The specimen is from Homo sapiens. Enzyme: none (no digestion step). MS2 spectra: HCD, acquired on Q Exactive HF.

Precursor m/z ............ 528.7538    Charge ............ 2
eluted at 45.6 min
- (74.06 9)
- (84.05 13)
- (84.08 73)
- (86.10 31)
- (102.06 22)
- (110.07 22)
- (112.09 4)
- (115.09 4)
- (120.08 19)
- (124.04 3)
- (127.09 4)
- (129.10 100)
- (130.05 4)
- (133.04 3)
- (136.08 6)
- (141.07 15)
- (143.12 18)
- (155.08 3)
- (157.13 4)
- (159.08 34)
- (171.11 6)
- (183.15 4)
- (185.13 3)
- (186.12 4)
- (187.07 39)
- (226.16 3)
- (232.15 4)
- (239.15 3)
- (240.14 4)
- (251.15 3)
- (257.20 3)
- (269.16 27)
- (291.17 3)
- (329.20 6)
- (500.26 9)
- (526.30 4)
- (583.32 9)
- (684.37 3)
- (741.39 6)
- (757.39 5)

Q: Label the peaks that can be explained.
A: 187.07 -> b2, 159.08 -> a2, 86.10 -> immonium L/I, 269.16 -> y2, 110.07 -> immonium H, 102.06 -> immonium E, 84.05 -> immonium E-H2O, 583.32 -> y6, 74.06 -> immonium T, 741.39 -> y8, 526.30 -> y5, 684.37 -> y7, 251.15 -> y2-H2O

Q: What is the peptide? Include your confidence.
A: GEEGTGGTVHL
Chance of being right: 99%
Competing matches: none

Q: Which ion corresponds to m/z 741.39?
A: The identity of the m/z 741.39 peak is y8: the last 8 residues (GTGGTVHL), charge 1+.